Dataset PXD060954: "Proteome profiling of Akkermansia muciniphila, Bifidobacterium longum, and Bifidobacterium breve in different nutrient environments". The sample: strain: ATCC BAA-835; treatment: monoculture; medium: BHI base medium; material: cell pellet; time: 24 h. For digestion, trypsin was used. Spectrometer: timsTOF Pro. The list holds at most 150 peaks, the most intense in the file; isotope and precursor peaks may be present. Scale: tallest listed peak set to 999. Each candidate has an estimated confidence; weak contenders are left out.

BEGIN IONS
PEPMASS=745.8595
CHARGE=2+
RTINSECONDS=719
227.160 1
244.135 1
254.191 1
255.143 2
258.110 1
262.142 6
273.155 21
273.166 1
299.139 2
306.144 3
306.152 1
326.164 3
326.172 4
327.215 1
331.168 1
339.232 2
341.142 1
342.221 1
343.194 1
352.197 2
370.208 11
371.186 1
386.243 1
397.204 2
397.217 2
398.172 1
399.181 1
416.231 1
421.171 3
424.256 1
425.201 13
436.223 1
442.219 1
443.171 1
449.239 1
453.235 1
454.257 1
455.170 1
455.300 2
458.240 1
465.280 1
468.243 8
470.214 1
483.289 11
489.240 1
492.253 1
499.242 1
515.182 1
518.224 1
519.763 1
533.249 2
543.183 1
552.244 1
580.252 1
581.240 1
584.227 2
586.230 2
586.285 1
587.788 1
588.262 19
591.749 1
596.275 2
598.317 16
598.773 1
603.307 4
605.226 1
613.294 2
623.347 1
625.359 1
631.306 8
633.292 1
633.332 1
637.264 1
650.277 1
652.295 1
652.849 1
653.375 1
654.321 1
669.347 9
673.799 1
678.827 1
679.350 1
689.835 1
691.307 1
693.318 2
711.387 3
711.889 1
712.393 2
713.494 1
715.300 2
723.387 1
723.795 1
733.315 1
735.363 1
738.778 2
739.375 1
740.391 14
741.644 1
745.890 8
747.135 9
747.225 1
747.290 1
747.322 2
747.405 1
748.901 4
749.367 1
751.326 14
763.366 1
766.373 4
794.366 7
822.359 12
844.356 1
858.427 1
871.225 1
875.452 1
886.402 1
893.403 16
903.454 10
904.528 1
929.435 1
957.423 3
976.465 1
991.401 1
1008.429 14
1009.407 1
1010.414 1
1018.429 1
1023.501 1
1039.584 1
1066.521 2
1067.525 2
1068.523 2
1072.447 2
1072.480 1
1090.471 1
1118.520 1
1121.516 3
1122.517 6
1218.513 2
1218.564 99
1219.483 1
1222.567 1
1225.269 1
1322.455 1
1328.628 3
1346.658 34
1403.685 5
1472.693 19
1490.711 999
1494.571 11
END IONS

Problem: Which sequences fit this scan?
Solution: SGKPIDAAYYYDK
P(correct): 99%

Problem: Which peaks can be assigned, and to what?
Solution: [(255.14, "b3-H2O"), (258.11, "int(DAA)"), (262.14, "y2"), (273.16, "b3"), (306.14, "int(AAY)"), (326.17, "b7-H2O 2+"), (352.20, "b4-H2O"), (370.21, "b4"), (397.20, "int(PIDA)"), (398.17, "int(AYY)"), (421.17, "int(DAAY)"), (425.20, "y3"), (465.28, "b5-H2O"), (468.24, "int(PIDAA)"), (483.29, "b5"), (588.26, "y4"), (598.32, "b6"), (605.23, "int(YYYD)"), (631.31, "int(PIDAAY)"), (669.35, "b7"), (712.39, "a8"), (733.32, "y5-H2O"), (740.39, "b8"), (751.33, "y5"), (822.36, "y6"), (893.40, "y7"), (903.45, "b9"), (991.40, "y8-NH3"), (1008.43, "y8"), (1066.52, "b10"), (1067.53, "b10 isotope"), (1068.52, "b10 2nd isotope"), (1121.52, "y9"), (1218.56, "y10"), (1346.66, "y11"), (1403.69, "y12"), (1490.71, "p")]

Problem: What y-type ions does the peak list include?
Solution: y2, y3, y4, y5, y6, y7, y8, y9, y10, y11 and y12.

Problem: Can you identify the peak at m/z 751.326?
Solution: The ion observed at m/z 751.326 is y5. It represents the last 5 residues (YYYDK), charge 1+.

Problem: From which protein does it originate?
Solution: Isoleucine--tRNA ligase (ileS, B2UM84), residues 605 to 617.